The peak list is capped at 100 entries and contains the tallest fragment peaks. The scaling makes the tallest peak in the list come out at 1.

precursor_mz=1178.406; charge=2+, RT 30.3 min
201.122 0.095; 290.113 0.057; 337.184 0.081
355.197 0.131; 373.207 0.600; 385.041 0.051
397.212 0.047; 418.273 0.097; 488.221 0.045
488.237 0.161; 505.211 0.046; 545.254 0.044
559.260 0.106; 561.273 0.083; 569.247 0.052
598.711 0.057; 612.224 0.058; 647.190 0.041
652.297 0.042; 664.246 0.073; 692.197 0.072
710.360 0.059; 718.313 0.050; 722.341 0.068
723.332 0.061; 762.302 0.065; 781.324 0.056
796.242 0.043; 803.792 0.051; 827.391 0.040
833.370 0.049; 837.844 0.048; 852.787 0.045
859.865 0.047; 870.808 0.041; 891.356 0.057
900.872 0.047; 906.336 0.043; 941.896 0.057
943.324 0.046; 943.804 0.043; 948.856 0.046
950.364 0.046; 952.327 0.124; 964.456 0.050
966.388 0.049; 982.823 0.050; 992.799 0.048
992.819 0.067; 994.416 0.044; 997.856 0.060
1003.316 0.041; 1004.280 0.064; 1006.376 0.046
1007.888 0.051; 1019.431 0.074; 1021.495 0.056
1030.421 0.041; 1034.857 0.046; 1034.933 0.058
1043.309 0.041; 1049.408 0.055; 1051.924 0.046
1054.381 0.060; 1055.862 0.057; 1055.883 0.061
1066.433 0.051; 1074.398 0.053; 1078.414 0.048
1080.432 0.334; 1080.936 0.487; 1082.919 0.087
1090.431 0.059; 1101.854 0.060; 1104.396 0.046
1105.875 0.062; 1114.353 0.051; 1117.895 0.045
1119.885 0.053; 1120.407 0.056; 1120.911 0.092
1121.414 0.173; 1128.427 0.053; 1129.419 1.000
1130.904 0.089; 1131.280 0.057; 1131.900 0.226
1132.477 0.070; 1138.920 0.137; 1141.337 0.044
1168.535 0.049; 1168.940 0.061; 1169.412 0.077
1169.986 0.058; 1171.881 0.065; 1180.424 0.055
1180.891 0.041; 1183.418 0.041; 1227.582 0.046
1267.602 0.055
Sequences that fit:
1. MDDDSYS[Phospho]HHS[Phospho]GLEYADPEK [toss-up]
2. MDDDS[Phospho]YSHHS[Phospho]GLEYADPEK [long shot]
3. MDDDSY[Phospho]SHHS[Phospho]GLEYADPEK [long shot]
Too few site-determining ions to place the modification firmly.
Protein match: Caveolin-2 (CAV2, P51636)
Location: 14-32
Peak assignments (best match):
mz,ion
373.207,y3
488.237,y4
722.341,y6
964.456,y8
1021.495,y9
997.856,y16++
355.197,y3-H2O
833.370,y7-H2O
1227.582,y11-H3PO4
891.356,y15-H3PO4++
1006.376,y17-H3PO4++
1104.396,y18-NH3++
796.242,b7-H3PO4
943.324,b16-H3PO4++
1129.419,precursor-H3PO4++
1169.412,precursor-H2O++

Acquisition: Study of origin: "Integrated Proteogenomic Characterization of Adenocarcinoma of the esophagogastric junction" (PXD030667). The specimen is from Homo sapiens. The proteins had been digested by trypsin. Spectra were acquired on autoflex.